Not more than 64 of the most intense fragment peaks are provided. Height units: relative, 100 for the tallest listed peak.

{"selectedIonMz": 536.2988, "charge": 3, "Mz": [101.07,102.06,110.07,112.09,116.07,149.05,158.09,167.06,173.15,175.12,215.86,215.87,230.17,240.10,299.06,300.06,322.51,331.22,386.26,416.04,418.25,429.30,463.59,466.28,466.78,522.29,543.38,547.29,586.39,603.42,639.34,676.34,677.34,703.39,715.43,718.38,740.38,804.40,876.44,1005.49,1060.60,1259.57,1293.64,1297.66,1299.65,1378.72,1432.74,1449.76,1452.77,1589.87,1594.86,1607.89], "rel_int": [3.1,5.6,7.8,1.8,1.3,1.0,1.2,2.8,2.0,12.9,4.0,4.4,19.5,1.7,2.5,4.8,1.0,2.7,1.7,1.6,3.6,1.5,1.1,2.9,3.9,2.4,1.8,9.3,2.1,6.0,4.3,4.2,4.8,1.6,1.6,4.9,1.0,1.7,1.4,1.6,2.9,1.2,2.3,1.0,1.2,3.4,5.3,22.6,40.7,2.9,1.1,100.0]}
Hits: {"[TMT6plex]-TSEEQAEAK[TMT6plex]R": "99%"}
Mods: a TMT 6/10/11-plex tag on the N-terminus and a TMT 6/10/11-plex tag on K9 | Calculated monoisotopic mass: 1605.8728 Da | Backbone bonds with an ion: 7 of 9 | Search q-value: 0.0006 | From protein: Geranylgeranyl transferase type-2 subunit alpha (RABGGTA, Q92696) | Position in protein: 9-18 | Measured neutral mass: 1605.875 Da
What each peak is: {"y(1) +R": 175.12, "y(3) +AK[TMT6plex]": 603.42, "y(6) 2+ +QAE": 466.28, "y(7) +E": 1060.60, "b(1) +[TMT6plex]-T": 331.22, "b(2) +S": 418.25, "b(3) +E": 547.29, "b(4) +E": 676.34, "b(5) +Q": 804.40, "y(1)-NH3": 158.09, "y(3)-NH3": 586.39, "y(4)-NH3": 715.43, "y(7)-NH3 2+": 522.29, "immonium Q": 101.07, "immonium E": 102.06, "immonium R-NH3": 112.09, "intact tag": 230.17}

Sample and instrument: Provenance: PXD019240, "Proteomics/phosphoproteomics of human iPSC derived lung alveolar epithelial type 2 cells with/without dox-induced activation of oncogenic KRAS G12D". Sample origin: Homo sapiens. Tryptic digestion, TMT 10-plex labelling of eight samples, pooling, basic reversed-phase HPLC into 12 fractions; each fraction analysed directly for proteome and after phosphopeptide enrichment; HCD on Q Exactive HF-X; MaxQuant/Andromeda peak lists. Digestion enzyme: trypsin. Instrument of acquisition: Q Exactive HF-X. Fragment peaks have been charge-reduced to 1+ wherever their charge could be determined.